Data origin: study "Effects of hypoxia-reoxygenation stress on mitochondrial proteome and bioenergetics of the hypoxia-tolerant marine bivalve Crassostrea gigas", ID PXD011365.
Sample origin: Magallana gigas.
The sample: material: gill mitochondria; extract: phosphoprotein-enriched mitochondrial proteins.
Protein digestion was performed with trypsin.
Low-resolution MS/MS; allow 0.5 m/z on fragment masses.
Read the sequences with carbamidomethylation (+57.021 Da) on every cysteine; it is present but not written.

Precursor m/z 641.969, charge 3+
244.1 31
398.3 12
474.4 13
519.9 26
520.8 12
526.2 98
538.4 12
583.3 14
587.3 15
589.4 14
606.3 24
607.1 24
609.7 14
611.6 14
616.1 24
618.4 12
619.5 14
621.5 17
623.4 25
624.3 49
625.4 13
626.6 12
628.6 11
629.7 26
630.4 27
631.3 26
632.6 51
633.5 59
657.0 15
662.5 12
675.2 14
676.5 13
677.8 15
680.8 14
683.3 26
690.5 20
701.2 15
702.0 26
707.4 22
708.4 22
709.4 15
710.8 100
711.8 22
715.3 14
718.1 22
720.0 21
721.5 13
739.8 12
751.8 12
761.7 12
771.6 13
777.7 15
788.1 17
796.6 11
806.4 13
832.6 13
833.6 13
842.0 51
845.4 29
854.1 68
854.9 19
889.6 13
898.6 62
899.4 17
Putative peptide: KLEDSEEEQKFNNDAK
Chance of being right: 99%
Matched intensity: 17%
Backbone bonds with an ion: 7 of 15
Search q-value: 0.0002
Measured neutral mass: 1922.885 Da
Fragment annotation:
244.1 31 [?]
398.3 12 [?]
474.4 13 [?]
519.9 26 [?]
520.8 12 [?]
526.2 98 [?]
538.4 12 [?]
583.3 14 [?]
587.3 15 [?]
589.4 14 [?]
606.3 24 [?]
607.1 24 [?]
609.7 14 [?]
611.6 14 [?]
616.1 24 [?]
618.4 12 [?]
619.5 14 [?]
621.5 17 [?]
623.4 25 [?]
624.3 49 [?]
625.4 13 [?]
626.6 12 [?]
628.6 11 [?]
629.7 26 [?]
630.4 27 [?]
631.3 26 [?]
632.6 51 [?]
633.5 59 [?]
657.0 15 [?]
662.5 12 [?]
675.2 14 [?]
676.5 13 [y11++]
677.8 15 [?]
680.8 14 [?]
683.3 26 [?]
690.5 20 [?]
701.2 15 [?]
702.0 26 [?]
707.4 22 [?]
708.4 22 [?]
709.4 15 [?]
710.8 100 [?]
711.8 22 [?]
715.3 14 [?]
718.1 22 [?]
720.0 21 [y12++]
721.5 13 [?]
739.8 12 [?]
751.8 12 [?]
761.7 12 [?]
771.6 13 [?]
777.7 15 [y13++]
788.1 17 [?]
796.6 11 [b13++]
806.4 13 [?]
832.6 13 [?]
833.6 13 [?]
842.0 51 [y14++]
845.4 29 [?]
854.1 68 [b14++]
854.9 19 [?]
889.6 13 [b15++ or y15-H2O++]
898.6 62 [y15++]
899.4 17 [?]